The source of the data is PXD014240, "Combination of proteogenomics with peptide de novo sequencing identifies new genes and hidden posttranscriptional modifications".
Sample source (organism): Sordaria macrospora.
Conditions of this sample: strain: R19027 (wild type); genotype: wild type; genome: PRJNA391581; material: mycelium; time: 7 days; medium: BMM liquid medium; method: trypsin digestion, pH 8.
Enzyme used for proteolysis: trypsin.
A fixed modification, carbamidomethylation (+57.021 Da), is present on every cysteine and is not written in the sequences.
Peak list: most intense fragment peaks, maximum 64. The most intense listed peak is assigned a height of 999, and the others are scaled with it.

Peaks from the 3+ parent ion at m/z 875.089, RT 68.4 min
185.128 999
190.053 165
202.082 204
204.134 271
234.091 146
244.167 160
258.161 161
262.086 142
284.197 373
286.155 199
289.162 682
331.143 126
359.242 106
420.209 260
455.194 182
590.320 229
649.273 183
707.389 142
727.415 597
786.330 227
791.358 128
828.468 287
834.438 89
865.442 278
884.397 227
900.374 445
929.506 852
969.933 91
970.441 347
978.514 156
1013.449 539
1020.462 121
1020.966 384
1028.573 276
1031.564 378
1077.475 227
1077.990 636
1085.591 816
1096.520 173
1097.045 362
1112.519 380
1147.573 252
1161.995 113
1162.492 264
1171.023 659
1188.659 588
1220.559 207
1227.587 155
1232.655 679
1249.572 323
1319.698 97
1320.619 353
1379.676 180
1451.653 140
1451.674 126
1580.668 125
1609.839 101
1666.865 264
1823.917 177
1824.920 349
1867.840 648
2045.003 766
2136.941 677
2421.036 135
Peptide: AIVWNTATWEMAHVLNHNMDNR
How sure: probable
Other possibilities: none in contention
Calculated monoisotopic mass: 2622.2220 Da
Explained intensity: 34%
Identified fragments:
185.128	b2
284.197	b3
289.162	y2
649.273	y5
786.330	y6
900.374	y7
969.933	y16++
1013.449	y8
1020.462	y17++
1077.475	y18++
1112.519	y9
1161.995	y19-NH3++
1162.492	y19-NH3++ isotope
1249.572	y10
1320.619	y11
1451.653	y12
1867.840	y15
2136.941	y18-NH3